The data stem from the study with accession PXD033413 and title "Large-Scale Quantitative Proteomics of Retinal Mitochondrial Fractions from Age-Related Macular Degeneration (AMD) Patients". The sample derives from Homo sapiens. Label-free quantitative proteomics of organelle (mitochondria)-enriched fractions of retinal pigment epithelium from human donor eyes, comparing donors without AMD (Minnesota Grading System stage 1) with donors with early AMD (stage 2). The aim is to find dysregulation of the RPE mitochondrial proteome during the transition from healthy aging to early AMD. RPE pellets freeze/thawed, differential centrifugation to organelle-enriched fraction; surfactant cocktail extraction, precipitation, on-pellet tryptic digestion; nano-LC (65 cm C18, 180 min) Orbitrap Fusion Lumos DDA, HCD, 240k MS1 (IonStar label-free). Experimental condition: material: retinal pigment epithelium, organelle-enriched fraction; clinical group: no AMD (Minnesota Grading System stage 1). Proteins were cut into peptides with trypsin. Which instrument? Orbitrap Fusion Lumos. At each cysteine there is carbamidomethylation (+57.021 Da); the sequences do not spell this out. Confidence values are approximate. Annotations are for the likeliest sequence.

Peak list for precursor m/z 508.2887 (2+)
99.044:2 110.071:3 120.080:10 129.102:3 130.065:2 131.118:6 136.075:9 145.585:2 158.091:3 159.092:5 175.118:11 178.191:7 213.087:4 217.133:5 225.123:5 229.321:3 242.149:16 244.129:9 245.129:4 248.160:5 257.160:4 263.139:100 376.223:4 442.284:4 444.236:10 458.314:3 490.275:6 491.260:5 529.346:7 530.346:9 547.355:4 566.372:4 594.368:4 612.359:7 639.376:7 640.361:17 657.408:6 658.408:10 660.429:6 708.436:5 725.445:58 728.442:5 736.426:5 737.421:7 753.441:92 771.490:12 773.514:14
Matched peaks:
- 120.080: imm(F)
- 159.092: imm(W)
- 245.129: y2-H2O
- 263.139: y2
- 376.223: y3
- 444.236: b3
- 612.359: a5
- 640.361: b5
- 725.445: a6
- 728.442: y6
- 753.441: b6
Leading candidate: WTRPVLPF
Confidence: 90%
Modified residues: none; Chemical formula: C51H74N12O10; Calculated monoisotopic mass: 1014.5651 Da; Share of listed intensity explained: 59%; Cleavages seen: 4 of 7; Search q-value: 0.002; Organism: Homo sapiens; Neutral mass: 1014.563 Da; Order taken from the database: W1-T2, P4-V5, P7-F8